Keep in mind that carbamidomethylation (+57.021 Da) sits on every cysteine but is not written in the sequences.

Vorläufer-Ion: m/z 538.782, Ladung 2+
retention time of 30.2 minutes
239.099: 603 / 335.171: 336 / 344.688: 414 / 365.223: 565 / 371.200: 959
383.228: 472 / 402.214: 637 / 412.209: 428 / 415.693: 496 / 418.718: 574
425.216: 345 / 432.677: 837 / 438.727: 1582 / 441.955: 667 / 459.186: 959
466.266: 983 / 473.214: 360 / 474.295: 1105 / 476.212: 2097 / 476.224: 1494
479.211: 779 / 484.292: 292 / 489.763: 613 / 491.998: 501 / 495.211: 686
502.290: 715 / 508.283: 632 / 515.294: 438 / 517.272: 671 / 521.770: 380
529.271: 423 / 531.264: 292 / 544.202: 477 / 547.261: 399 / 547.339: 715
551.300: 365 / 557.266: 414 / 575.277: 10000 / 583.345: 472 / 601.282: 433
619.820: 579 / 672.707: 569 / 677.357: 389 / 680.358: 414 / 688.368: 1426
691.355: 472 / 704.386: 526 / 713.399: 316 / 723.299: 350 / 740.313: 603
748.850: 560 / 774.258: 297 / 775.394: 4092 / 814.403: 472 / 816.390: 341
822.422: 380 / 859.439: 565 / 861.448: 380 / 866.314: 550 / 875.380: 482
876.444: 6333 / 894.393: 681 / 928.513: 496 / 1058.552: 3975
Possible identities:
1. SLTSLVN(+0.98)GER [high]
Theoretical neutral mass: 1075.5510 Da | Share of listed intensity explained: 49% | Cleavages seen: 5 of 9 | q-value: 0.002
Identified fragments: y6²⁺ 344.688 | y8²⁺ 438.727 | y4-NH3 459.186 | a5 474.295 | y4 476.212 | b5 502.290 | y5-H2O 557.266 | y5 575.277 | b6-H2O 583.345 | y6 688.368 | y7 775.394 | y8 876.444

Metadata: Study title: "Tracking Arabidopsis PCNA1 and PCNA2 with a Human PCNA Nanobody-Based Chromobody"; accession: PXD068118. Organism: Arabidopsis thaliana. Conditions of this sample: material: flower buds; genotype: pPCNA1-PCNA1-TagRFP expressing; treatment: pull-down with RFP-Trap; extract: formaldehyde cross-linked RFP-Trap immunoprecipitate. The protease used was trypsin. Measured on timsTOF Pro 2.